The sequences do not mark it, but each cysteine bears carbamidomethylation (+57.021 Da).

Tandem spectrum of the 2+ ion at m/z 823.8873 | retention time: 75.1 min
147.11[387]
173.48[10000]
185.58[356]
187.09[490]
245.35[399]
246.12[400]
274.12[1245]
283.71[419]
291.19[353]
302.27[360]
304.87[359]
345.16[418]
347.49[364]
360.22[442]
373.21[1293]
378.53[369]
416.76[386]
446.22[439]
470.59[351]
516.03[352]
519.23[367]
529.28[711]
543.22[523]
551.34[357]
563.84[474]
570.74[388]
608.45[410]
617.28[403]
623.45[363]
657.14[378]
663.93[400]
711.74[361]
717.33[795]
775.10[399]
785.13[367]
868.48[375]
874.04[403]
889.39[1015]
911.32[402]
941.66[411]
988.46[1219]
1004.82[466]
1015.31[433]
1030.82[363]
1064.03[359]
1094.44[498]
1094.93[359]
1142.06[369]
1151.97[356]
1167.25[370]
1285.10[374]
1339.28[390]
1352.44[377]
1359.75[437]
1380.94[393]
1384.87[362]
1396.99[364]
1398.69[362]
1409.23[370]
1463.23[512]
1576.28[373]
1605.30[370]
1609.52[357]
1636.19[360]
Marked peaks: y(1) at 147.11, y(3) at 373.21, y(5) at 617.28, y(8) at 889.39, y(9) at 988.46, b(2) at 274.12, b(3) at 345.16, b(5)-NH3 at 543.22, a(2) at 246.12
Sequences that fit:
  SWATNVVSNAEDPEK | 99%
Modifications: none; Calculated monoisotopic mass: 1645.7584 Da; Backbone bonds with an ion: 7 of 14; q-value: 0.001; Source protein: Chloroplast vesicle-inducing protein in plastids 1 (CHLRE_13g583550v5, Q66YD0); Residues: 50-64; Protein's organism: Chlamydomonas reinhardtii; Specificity: one end was not made by the enzyme; Order taken from the database: S1-W2, T4-V6, S8-A10, E11-D12, P13-E14

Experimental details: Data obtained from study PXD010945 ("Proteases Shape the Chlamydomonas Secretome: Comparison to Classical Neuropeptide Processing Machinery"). Sampled organism(s): Chlamydomonas reinhardtii. Experimental condition: material: soluble secretome of mating gametes; extract: SDS-PAGE gel slice, tryptic digest. Protease for the digest: trypsin. Acquired on Orbitrap Fusion with HCD.